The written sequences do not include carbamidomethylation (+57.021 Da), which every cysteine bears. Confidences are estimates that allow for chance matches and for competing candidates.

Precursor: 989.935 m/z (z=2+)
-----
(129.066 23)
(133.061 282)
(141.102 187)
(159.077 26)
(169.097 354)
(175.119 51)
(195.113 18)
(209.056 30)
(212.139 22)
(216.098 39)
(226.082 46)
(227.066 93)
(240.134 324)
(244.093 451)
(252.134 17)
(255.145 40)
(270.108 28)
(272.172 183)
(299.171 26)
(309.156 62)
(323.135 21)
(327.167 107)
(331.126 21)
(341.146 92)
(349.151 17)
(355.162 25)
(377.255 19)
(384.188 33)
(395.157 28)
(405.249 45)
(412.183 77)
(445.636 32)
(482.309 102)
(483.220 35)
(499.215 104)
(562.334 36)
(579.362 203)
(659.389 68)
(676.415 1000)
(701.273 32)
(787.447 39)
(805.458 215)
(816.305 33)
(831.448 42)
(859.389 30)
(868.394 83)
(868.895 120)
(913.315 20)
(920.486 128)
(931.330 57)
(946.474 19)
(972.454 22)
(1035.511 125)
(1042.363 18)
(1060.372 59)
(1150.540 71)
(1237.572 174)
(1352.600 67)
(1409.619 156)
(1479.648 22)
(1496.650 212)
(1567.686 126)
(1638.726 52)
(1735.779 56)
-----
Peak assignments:
  175.12 y1
  272.17 y2
  482.31 y4
  579.36 y5
  676.42 y6
  805.46 y7
  920.49 y8
  1035.51 y9
  1150.54 y10
  1237.57 y11
  1352.60 y12
  1409.62 y13
  1496.65 y14
  1567.69 y15
  1638.73 y16
  1735.78 y17
  868.39 y17²⁺
  244.09 b2
  341.15 b3
  412.18 b4
  483.22 b5
  255.15 y2-NH3
  562.33 y5-NH3
  659.39 y6-NH3
  787.45 y7-H2O
  859.39 y17-H2O²⁺
  226.08 b2-H2O
  227.07 b2-NH3
  323.14 b3-H2O
  395.16 b4-NH3
  1042.36 b11-NH3
  216.10 a2
  384.19 a4
  141.10 int. PA-CO
  159.08 int. AS
  169.10 int. PA
  195.11 int. PP
  240.13 int. PAA
  327.17 int. PAAS
  331.13 int. ASGD
  405.25 int. PPPL
  499.22 int. PAASGD
  868.90 y17²⁺ M+1
Proposed sequence: DQPAASGDSDDDEPPPLPR 99%
Elemental formula: C81H123N23O35 | Monoisotopic mass: 1977.8552 Da | Backbone bonds with an ion: 16 of 18 | Organism: Homo sapiens | Neutral mass: 1977.855 Da | Residues the ladder does not order: D1-Q2, P16-L17

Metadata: The sample is from Homo sapiens. Recorded for this sample: clinical group: histologically normal; time: adult; material: adrenal gland; extract: basic reversed-phase peptide fractionation; method: basic reversed-phase fractionation, LTQ Orbitrap Velos; fraction: 32. Fragmentation = HCD.